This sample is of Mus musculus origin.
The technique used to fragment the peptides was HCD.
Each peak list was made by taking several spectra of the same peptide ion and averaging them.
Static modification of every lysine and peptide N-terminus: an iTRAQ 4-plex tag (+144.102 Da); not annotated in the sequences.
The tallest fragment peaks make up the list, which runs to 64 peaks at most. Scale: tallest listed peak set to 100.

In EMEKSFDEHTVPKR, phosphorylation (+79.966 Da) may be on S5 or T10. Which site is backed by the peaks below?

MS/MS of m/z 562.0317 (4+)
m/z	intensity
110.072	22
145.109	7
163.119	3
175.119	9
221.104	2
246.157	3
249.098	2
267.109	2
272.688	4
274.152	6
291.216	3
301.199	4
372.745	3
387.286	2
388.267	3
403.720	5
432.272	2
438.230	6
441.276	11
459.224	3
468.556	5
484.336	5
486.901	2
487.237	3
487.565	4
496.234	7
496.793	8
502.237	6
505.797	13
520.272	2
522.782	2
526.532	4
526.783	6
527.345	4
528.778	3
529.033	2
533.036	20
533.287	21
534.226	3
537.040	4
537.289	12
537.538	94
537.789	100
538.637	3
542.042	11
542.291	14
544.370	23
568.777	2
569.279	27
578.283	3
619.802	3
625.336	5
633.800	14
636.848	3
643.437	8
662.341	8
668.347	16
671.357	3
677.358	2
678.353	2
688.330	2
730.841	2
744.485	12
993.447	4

S5 bears the modification, and the peptide is EMEKS(ph)FDEHTVPKR. Checked against y6++ at 441.276, y7++ at 505.797 and y5+ at 744.485: S5 fits, no fit for T10.

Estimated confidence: 99%
Interpreted peaks:
110.072 Imm-H
145.109 tag ion
175.119 y1+
246.157 a1+
249.098 int. EH-H2O
267.109 int. EH
272.688 y3++
274.152 b1+
372.745 y5++
403.720 b4++
432.272 y6-H2O++
438.230 b5-H3PO4++
441.276 y6++
496.793 y7-H2O++
505.797 y7++
527.345 y3-NH3+
533.287 int. MEK
537.538 p-H3PO4++++
537.789 p-H3PO4++++ 13C
544.370 y3+
569.279 b7-H3PO4++
633.800 b8-H3PO4++
636.848 y9++
643.437 y4+
671.357 y10-H3PO4++
744.485 y5+